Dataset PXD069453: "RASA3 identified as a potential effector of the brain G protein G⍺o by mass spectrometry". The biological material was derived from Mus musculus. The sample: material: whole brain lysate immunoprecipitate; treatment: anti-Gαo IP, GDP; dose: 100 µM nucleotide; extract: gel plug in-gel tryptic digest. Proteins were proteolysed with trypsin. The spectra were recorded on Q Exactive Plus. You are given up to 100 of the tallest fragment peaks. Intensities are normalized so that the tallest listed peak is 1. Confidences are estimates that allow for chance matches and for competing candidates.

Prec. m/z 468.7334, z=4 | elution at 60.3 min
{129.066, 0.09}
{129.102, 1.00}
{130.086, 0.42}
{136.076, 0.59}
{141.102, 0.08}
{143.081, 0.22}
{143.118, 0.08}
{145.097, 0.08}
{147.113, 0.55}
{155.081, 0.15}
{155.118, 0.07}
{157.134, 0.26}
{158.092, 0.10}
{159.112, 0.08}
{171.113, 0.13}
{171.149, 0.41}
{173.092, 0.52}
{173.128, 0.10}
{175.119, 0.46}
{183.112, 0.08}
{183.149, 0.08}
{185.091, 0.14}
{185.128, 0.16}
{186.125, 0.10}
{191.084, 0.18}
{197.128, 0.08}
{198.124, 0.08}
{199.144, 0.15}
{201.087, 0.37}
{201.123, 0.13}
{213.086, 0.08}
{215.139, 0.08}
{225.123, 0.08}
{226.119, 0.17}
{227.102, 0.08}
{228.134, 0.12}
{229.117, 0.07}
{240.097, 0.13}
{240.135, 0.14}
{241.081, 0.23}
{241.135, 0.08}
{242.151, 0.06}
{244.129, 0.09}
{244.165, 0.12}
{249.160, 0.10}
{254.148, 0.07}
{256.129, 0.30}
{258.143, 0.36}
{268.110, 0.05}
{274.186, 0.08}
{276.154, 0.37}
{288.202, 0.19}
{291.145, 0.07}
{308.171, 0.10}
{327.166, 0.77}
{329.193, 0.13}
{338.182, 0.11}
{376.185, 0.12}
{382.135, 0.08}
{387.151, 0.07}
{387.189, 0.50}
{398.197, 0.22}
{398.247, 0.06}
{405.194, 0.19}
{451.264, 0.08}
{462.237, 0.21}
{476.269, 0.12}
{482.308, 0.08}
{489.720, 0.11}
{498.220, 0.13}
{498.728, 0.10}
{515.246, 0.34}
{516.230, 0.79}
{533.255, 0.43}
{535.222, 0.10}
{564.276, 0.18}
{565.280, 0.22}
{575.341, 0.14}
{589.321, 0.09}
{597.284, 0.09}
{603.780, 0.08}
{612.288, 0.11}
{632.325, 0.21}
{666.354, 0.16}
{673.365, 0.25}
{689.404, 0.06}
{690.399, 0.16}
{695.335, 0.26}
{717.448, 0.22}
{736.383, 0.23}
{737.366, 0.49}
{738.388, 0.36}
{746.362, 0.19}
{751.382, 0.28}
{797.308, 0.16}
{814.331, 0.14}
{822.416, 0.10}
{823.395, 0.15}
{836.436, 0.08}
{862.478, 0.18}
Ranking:
1. (+42.01)-KHEDFDKAINVQEEK, strong
Molecular formula: C81H126N22O29 | Precursor error: -0.9 ppm | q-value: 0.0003 | From protein: Spectrin alpha chain, non-erythrocytic 1 (Sptan1, P16546) | Protein positions: 1486-1500 | Protein's organism: Mus musculus | Residues whose order the peaks leave open: E3-D6, K7-I9
Assigned peaks: 147.113 [y1] | 276.154 [y2] | 405.194 [y3] | 533.255 [y4] | 632.325 [y5] | 746.362 [y6] | 171.113 [b1] | 308.171 [b2] | 814.331 [b6] | 376.185 [b9+++] | 129.102 [y1-H2O] | 130.086 [y1-NH3] | 258.143 [y2-H2O] | 387.189 [y3-H2O] | 515.246 [y4-H2O] | 516.230 [y4-NH3] | 291.145 [b2-NH3] | 535.222 [b4-NH3] | 268.110 [b4-NH3++] | 797.308 [b6-NH3] | 498.728 [b8-NH3++] | 612.288 [b10-NH3++] | 143.118 [a1] | 382.135 [internal HED] | 387.151 [internal QEE]